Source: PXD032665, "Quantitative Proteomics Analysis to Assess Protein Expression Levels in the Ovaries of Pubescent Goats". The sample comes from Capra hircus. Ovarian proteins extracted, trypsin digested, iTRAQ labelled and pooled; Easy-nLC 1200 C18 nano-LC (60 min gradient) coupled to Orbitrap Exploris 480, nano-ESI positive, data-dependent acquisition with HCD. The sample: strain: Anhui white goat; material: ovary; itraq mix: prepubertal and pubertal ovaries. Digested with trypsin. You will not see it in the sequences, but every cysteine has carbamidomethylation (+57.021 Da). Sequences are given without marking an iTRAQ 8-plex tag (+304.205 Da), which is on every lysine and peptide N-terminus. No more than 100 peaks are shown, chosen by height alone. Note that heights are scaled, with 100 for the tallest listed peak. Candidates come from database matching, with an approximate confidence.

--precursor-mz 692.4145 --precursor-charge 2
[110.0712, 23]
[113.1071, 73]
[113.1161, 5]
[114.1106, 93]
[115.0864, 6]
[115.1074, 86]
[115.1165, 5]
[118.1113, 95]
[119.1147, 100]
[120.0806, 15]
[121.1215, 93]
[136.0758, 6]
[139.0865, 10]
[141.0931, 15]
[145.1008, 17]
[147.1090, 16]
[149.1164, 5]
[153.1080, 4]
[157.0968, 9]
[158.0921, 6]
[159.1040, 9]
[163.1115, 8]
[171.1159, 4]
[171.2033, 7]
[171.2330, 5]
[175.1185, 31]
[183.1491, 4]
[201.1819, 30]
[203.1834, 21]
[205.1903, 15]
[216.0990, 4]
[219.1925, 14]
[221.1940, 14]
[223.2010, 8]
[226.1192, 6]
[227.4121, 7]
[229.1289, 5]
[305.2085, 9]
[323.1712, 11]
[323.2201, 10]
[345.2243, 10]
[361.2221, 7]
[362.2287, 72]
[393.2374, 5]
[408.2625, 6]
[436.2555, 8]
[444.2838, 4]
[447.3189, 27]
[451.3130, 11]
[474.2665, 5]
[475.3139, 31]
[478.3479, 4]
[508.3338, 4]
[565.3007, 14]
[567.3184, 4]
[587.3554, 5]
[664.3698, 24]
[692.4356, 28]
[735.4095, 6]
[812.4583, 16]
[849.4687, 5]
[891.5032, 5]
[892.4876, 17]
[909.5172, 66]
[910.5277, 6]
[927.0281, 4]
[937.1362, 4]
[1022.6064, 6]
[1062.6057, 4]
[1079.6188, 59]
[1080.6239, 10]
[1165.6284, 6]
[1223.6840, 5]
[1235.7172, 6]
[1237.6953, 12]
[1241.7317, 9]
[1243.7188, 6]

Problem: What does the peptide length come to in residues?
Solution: Residues: 10.

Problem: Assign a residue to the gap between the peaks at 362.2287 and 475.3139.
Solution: They sit 113.0852 apart, and that matches leucine or isoleucine (L/I) (residue mass 113.0841).

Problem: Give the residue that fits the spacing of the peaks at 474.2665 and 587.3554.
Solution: The difference is 113.0889, which corresponds to leucine or isoleucine (L/I), residue mass 113.0841.

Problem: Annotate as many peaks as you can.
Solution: y1 +R = 175.1185; y3 +VA = 345.2243; y4 +E = 474.2665; y5 +I = 587.3554; y7 +PQ = 812.4583; y8 +P = 909.5172; y9 +L = 1022.6064; b1 +G = 362.2287; b2 +L = 475.3139; y1-17 = 158.0921; y2-17 = 229.1289; y8-18 = 891.5032; y8-17 = 892.4876; a2 = 447.3189; internal PPQ = 323.1712; internal LPPQ = 436.2555; internal PPQIE = 565.3007; internal PPQIEV = 664.3698; reporter = 113.1071; reporter = 113.1161; reporter = 114.1106; reporter = 115.1074; reporter = 115.1165; reporter = 118.1113; reporter = 119.1147; reporter = 121.1215; y8 isotope = 910.5277

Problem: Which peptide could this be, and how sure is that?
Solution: GLPPQIEVAR (0.99)

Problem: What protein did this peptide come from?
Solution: K Homology domain-containing protein (A0A8C2SK03), residues 420 to 429; number of other genes with the same peptide: 2.

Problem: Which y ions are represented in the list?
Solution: y1, y3, y4, y5, y7, y8 and y9.

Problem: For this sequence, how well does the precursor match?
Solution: That is an error of -3.2 ppm, since the calculated m/z is 692.4167.

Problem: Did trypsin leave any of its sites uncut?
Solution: Zero.